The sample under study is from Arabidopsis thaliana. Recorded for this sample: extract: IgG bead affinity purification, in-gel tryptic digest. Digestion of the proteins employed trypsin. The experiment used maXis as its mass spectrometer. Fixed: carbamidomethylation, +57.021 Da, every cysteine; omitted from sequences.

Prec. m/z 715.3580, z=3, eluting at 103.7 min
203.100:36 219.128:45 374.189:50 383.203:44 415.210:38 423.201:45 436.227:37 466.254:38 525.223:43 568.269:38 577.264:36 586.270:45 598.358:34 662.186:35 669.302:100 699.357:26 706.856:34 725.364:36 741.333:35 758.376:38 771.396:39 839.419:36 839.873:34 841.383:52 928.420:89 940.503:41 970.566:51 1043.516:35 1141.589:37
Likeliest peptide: DIVEELLQYLSTAEFSMR, 0.90
PTMs: none
Chemical formula: C95H150N22O32S
Calculated monoisotopic mass: 2143.0507 Da
Precursor mass error: +0.7 ppm
Share of listed intensity explained: 34%
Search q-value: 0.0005
Measured neutral mass: 2143.052 Da
Order taken from the database: D1-E5, L7-Q8, Y9-L10, T12-A13, E14-R18
Peak labels: y5 = 669.302; y7 = 841.383; y8 = 928.420; b5 = 586.270; b6 = 699.357; b8 = 940.503; y13-17(2+) = 771.396; b5-18 = 568.269